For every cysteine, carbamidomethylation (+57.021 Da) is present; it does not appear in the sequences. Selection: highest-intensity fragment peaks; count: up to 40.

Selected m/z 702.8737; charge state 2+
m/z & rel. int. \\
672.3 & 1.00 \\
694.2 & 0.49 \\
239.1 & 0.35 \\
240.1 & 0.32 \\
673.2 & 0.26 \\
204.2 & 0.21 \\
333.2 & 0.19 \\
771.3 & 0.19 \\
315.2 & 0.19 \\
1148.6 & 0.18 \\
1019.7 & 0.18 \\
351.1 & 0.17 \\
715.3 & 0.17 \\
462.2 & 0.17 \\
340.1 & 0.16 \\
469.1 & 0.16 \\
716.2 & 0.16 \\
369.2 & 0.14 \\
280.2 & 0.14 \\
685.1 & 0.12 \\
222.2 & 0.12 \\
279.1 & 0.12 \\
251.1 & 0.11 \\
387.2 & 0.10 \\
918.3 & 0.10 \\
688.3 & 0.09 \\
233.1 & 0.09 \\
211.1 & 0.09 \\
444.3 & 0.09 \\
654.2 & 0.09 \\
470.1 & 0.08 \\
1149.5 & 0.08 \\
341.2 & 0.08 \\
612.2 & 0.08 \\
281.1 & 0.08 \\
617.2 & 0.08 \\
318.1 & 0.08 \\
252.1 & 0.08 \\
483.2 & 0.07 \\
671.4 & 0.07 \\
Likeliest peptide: QKETFVPLEEGK
Estimated confidence: very high, 99%
Alternatives: none close
Chemical formula: C63H101N15O21; Monoisotopic mass: 1403.7296 Da; Cleavages seen: 8 of 11; Source protein: Cysteine--tRNA ligase (cysS, Q06752); Position in protein: 12-23; Organism: Bacillus subtilis; Neutral mass: 1403.733 Da
Annotation: 204.2 -> y2+, 333.2 -> y3+, 462.2 -> y4+, 672.3 -> y6+, 771.3 -> y7+, 918.3 -> y8+, 1019.7 -> y9+, 1148.6 -> y10+, 315.2 -> y3-H2O+, 444.3 -> y4-H2O+, 239.1 -> b2-H2O+, 369.2 -> b3-NH3+, 469.1 -> b4-H2O+, 617.2 -> b5-NH3+, 715.3 -> b6-H2O+, 694.2 -> precursor-H2O++, 673.2 -> y6+ M+1, 1149.5 -> y10+ M+1

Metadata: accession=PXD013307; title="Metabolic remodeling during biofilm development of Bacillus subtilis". Sample from Bacillus subtilis subsp. subtilis NCIB 3610 = ATCC 6051 = DSM 10. Sample details: strain: NCIB 3610; material: pellicle biofilm cells; time: 32 h. Digestion of the proteins employed trypsin. Fragmentation | HCD. Fragment masses are of low resolution, good to about 0.5 m/z.